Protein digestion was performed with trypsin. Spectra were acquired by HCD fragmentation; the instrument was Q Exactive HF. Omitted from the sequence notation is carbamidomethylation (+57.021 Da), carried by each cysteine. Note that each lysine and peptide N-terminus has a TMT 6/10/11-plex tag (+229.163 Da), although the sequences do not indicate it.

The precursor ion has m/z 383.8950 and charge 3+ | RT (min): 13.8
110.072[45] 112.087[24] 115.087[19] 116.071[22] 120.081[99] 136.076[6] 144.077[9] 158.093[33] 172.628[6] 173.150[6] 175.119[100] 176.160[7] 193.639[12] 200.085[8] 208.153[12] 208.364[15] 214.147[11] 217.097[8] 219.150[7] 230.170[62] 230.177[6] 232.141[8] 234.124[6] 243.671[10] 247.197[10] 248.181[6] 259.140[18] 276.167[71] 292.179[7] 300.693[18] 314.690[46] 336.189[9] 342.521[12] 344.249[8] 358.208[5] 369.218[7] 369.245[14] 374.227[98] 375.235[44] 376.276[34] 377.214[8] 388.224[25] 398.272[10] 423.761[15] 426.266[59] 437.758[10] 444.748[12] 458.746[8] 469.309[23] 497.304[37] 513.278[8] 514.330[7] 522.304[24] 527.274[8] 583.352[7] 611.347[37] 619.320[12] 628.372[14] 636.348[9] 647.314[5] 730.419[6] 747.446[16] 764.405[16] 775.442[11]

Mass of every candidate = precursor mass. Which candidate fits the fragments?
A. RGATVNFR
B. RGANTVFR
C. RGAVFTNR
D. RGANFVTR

Option: D; peptide: RGANFVTR. Tally of matched b and y ions: 5 for A, 8 for B, 5 for C and 13 for D.

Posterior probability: 0.99
Explained peaks: 112.087 -> imm. R-NH3 | 120.081 -> imm. F | 158.093 -> y1-NH3 | 175.119 -> y1 | 193.639 -> b1++ | 230.170 -> cleaved tag | 259.140 -> y2-NH3 | 276.167 -> y2 | 314.690 -> b4++ | 358.208 -> y3-NH3 | 375.235 -> y3 | 388.224 -> b5++ | 426.266 -> b2-NH3 | 437.758 -> b6++ | 497.304 -> b3-NH3 | 514.330 -> b3 | 522.304 -> y4 | 611.347 -> b4-NH3 | 619.320 -> y5-NH3 | 628.372 -> b4 | 636.348 -> y5 | 747.446 -> a5 | 764.405 -> y7 | 775.442 -> b5